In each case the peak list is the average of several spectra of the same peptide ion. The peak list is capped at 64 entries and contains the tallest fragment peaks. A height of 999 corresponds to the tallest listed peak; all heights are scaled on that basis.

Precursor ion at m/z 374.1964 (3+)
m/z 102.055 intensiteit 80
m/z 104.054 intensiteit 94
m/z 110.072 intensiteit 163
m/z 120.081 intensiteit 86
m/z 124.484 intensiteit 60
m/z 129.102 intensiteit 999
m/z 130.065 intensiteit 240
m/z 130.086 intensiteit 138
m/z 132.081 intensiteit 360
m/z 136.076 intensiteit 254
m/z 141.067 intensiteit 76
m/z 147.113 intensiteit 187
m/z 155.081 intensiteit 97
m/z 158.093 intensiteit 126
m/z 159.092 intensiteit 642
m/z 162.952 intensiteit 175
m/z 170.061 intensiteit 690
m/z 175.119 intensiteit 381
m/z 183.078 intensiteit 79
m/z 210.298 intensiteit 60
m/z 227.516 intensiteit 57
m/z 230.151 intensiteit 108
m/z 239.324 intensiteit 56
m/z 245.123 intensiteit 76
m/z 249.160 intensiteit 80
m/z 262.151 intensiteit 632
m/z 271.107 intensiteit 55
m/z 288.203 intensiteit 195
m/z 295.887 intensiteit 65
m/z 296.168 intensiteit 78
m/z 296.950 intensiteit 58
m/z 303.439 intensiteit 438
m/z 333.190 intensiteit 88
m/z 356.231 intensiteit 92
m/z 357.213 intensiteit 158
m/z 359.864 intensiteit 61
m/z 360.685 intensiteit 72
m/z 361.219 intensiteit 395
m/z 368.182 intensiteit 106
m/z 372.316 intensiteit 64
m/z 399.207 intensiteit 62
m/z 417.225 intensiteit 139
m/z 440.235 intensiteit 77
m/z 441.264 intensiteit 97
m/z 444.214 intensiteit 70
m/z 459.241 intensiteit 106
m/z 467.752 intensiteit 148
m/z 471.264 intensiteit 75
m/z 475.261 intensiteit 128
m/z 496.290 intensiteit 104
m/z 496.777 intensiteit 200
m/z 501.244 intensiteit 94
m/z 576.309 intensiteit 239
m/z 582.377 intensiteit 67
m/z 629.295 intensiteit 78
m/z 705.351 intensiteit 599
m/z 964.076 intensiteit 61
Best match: WTKETNVSR [almost certain, 99%]
Modified residues: none
Formula: C48H77N15O16
Calculated monoisotopic mass: 1119.5673 Da
Bonds covered: 8 of 8
Matched peaks:
m/z 102.055 intensiteit 80 (immonium E)
m/z 104.054 intensiteit 94 (?)
m/z 110.072 intensiteit 163 (?)
m/z 120.081 intensiteit 86 (?)
m/z 124.484 intensiteit 60 (?)
m/z 129.102 intensiteit 999 (?)
m/z 130.065 intensiteit 240 (?)
m/z 130.086 intensiteit 138 (?)
m/z 132.081 intensiteit 360 (?)
m/z 136.076 intensiteit 254 (?)
m/z 141.067 intensiteit 76 (?)
m/z 147.113 intensiteit 187 (?)
m/z 155.081 intensiteit 97 (?)
m/z 158.093 intensiteit 126 (y1-NH3)
m/z 159.092 intensiteit 642 (immonium W)
m/z 162.952 intensiteit 175 (?)
m/z 170.061 intensiteit 690 (?)
m/z 175.119 intensiteit 381 (y1)
m/z 183.078 intensiteit 79 (?)
m/z 210.298 intensiteit 60 (?)
m/z 227.516 intensiteit 57 (?)
m/z 230.151 intensiteit 108 (?)
m/z 239.324 intensiteit 56 (?)
m/z 245.123 intensiteit 76 (y2-NH3)
m/z 249.160 intensiteit 80 (?)
m/z 262.151 intensiteit 632 (y2)
m/z 271.107 intensiteit 55 (?)
m/z 288.203 intensiteit 195 (?)
m/z 295.887 intensiteit 65 (?)
m/z 296.168 intensiteit 78 (?)
m/z 296.950 intensiteit 58 (?)
m/z 303.439 intensiteit 438 (?)
m/z 333.190 intensiteit 88 (?)
m/z 356.231 intensiteit 92 (?)
m/z 357.213 intensiteit 158 (?)
m/z 359.864 intensiteit 61 (?)
m/z 360.685 intensiteit 72 (?)
m/z 361.219 intensiteit 395 (y3)
m/z 368.182 intensiteit 106 (?)
m/z 372.316 intensiteit 64 (?)
m/z 399.207 intensiteit 62 (b3-NH3)
m/z 417.225 intensiteit 139 (y7++)
m/z 440.235 intensiteit 77 (?)
m/z 441.264 intensiteit 97 (?)
m/z 444.214 intensiteit 70 (int ETNV)
m/z 459.241 intensiteit 106 (y8-NH3++)
m/z 467.752 intensiteit 148 (y8++)
m/z 471.264 intensiteit 75 (?)
m/z 475.261 intensiteit 128 (y4)
m/z 496.290 intensiteit 104 (?)
m/z 496.777 intensiteit 200 (?)
m/z 501.244 intensiteit 94 (?)
m/z 576.309 intensiteit 239 (y5)
m/z 582.377 intensiteit 67 (?)
m/z 629.295 intensiteit 78 (b5-NH3)
m/z 705.351 intensiteit 599 (y6)
m/z 964.076 intensiteit 61 (?)

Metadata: organism=Escherichia coli. Spectra were acquired by HCD fragmentation.